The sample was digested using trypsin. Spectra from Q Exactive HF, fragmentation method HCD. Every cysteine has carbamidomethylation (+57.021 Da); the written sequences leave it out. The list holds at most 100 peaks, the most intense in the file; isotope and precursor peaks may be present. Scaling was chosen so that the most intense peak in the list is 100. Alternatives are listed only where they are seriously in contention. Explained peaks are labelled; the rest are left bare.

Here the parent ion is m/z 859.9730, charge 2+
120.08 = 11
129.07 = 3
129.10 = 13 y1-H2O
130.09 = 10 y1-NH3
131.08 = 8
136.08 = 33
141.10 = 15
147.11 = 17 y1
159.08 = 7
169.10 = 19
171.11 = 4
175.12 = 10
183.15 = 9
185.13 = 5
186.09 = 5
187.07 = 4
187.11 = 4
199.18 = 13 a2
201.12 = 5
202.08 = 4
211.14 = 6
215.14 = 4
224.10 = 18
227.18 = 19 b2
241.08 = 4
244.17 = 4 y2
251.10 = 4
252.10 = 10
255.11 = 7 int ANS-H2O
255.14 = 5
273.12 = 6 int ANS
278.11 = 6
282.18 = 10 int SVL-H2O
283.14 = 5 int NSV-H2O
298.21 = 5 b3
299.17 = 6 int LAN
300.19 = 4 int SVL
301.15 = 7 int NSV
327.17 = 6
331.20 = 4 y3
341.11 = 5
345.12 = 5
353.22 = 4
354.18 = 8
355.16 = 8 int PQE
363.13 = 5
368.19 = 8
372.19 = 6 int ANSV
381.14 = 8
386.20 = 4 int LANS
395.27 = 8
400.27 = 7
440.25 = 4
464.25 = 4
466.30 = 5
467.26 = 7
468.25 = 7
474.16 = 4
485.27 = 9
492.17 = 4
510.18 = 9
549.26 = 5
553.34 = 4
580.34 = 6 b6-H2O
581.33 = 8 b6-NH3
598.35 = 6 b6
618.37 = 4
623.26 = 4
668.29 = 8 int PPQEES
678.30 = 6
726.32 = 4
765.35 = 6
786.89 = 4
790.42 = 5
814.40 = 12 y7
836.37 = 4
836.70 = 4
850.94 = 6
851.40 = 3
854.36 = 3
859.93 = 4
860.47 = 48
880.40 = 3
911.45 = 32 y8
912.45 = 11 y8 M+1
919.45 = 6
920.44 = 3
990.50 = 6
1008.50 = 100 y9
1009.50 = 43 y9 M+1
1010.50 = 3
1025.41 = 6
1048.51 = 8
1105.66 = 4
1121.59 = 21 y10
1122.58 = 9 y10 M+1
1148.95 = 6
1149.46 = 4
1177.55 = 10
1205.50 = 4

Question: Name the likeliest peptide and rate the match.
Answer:
1. ILANSVLPPPQEESPK (99%)

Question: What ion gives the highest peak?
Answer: The peak at m/z 1008.50 belongs to y9, i.e. the last 9 residues (PPPQEESPK), charge 1+.

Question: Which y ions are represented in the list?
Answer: y1, y2, y3, y7, y8, y9 and y10.